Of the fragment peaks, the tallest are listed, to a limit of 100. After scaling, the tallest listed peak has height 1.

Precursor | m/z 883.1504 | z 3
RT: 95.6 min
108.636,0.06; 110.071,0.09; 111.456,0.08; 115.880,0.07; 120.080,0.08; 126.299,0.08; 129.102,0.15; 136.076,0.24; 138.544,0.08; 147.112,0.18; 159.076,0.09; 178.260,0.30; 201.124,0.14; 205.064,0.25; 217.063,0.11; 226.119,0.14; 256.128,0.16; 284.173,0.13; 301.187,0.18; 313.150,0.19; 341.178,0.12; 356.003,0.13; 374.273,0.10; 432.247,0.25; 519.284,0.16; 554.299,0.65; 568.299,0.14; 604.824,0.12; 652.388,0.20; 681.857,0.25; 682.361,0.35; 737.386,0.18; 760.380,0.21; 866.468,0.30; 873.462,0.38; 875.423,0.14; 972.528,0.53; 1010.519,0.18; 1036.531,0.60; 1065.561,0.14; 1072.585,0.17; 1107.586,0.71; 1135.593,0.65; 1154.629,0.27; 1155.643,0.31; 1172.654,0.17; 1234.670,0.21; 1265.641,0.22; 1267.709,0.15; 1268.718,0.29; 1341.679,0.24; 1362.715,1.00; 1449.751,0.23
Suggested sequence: LYQFHAIVVTLPGTPQTEHLINR
ID confidence: 0.90
Theoretical neutral mass: 2646.4282 Da; Mass error: +0.4 ppm; Intensity explained: 55%; Cleavages seen: 10 of 22
Fragment annotation: 110.071 -> H immonium | 120.080 -> F immonium | 136.076 -> Y immonium | 159.076 -> int. GT | 201.124 -> int. VT | 226.119 -> int. PQ | 256.128 -> int. PGT | 554.299 -> y9++ | 604.824 -> y10++ | 652.388 -> y5 | 681.857 -> y12++ | 682.361 -> y12++ iso1 | 760.380 -> b6 | 873.462 -> b7 | 972.528 -> b8 | 1010.519 -> y8 | 1107.586 -> y9 | 1154.629 -> b10-H2O | 1155.643 -> b10-H2O iso1 | 1172.654 -> b10 | 1265.641 -> y11 | 1267.709 -> b11-H2O | 1268.718 -> b11-NH3 | 1362.715 -> y12

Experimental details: Conditions of this sample: organism: Saccharomyces cerevisiae. The digestion used trypsin. How were the ions fragmented? By HCD.